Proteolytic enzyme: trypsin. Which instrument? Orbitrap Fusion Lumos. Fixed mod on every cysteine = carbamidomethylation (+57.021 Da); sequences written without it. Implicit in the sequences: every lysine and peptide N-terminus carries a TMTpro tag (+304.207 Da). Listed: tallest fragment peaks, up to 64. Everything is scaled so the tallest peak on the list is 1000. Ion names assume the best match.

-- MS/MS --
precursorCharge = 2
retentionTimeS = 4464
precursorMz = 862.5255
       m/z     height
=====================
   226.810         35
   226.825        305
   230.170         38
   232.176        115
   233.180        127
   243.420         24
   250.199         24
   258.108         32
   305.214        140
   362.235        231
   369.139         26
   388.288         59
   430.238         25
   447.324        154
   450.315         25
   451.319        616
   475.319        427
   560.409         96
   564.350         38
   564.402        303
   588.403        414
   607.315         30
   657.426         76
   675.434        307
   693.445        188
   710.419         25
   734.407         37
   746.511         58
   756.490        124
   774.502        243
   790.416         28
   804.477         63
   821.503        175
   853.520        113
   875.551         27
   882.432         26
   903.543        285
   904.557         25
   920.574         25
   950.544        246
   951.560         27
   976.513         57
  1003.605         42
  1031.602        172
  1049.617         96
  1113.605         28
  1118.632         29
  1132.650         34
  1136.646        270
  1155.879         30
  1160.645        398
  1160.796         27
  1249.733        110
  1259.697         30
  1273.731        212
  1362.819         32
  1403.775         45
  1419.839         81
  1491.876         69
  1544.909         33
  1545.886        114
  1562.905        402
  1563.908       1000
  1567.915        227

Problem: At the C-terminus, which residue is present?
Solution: Lysine [K].

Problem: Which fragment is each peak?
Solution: 258.108 = internal EQ | 305.214 = cleaved tag | 362.235 = b1 | 447.324 = a2 | 451.319 = y1 | 475.319 = b2 | 560.409 = a3 | 564.402 = y2 | 588.403 = b3 | 657.426 = b4-H2O | 675.434 = b4 | 693.445 = y3 | 746.511 = a5 | 756.490 = b5-H2O | 774.502 = b5 | 804.477 = y4-NH3 | 821.503 = y4 | 853.520 = prec-H2O^2 | 875.551 = a6 | 903.543 = b6 | 950.544 = y5 | 1003.605 = a7 | 1031.602 = b7 | 1049.617 = y6 | 1118.632 = y7-H2O | 1132.650 = a8 | 1136.646 = y7 | 1160.645 = b8 | 1249.733 = y8 | 1273.731 = b9 | 1362.819 = y9

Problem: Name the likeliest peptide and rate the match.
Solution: GLISVEQEIK
Conf.: 0.99

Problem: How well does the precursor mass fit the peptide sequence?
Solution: Error -0.7 ppm vs. calculated m/z 862.5261.

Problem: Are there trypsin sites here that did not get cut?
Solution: No.